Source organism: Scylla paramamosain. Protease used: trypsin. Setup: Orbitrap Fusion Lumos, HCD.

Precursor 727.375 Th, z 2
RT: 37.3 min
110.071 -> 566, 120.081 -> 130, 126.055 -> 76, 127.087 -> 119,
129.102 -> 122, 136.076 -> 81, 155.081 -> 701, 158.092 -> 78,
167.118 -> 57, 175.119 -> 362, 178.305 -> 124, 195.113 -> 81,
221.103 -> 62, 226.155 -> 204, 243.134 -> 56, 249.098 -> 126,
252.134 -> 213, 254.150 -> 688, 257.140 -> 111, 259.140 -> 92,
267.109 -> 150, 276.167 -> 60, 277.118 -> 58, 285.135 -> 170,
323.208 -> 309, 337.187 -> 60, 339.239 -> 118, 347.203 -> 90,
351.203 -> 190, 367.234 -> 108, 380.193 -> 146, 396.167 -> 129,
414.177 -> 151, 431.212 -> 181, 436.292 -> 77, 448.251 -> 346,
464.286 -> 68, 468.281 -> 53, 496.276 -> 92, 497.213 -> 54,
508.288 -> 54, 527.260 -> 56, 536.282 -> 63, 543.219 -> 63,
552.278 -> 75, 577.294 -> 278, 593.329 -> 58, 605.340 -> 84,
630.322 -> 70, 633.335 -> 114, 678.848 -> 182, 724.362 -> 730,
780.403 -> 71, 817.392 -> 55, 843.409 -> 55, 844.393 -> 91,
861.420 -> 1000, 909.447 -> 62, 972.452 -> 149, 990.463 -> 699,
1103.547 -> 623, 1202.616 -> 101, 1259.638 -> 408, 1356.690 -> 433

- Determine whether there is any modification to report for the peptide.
  The answer is no.

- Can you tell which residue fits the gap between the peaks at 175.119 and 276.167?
  The gap amounts to 101.048; the matching residue is threonine (T) at residue mass 101.048.

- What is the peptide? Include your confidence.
  PPGVLEHFETATR
Chance of being right: 99%

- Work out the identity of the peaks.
  110.071 is imm(H); 120.081 is imm(F); 127.087 is PG-28 internal; 155.081 is PG internal; 158.092 is y1-17; 167.118 is a2; 175.119 is y1; 195.113 is b2; 243.134 is LE internal; 249.098 is EH-18 internal; 252.134 is b3; 254.150 is PGV internal; 257.140 is HF-28 internal; 259.140 is y2-17; 267.109 is EH internal; 276.167 is y2; 277.118 is FE internal; 285.135 is HF internal; 323.208 is a4; 347.203 is y3; 351.203 is b4; 367.234 is PGVL internal; 380.193 is LEH internal; 396.167 is EHF-18 internal; 414.177 is EHF internal; 431.212 is y7^2; 436.292 is a5; 448.251 is y4; 464.286 is b5; 496.276 is PGVLE internal; 527.260 is LEHF internal; 543.219 is EHFE internal; 552.278 is y9^2; 577.294 is y5; 593.329 is b6; 630.322 is y11^2; 633.335 is PGVLEH internal; 678.848 is y12^2; 724.362 is y6; 843.409 is y7-18; 844.393 is y7-17; 861.420 is y7; 972.452 is y8-18; 990.463 is y8; 1103.547 is y9; 1202.616 is y10; 1259.638 is y11; 1356.690 is y12

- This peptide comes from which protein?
  Tyrosinase copper-binding domain-containing protein (O3P69_015331, A0AAW0T4M2), residues 417 to 429 (shared; other genes: 6).

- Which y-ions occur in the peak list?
  y1, y2, y3, y4, y5, y6, y7, y8, y9, y10, y11 and y12.

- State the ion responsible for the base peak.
  The peak at m/z 861.420 is y7: the last 7 residues (HFETATR), charge 1+.

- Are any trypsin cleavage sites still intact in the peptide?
  No, none.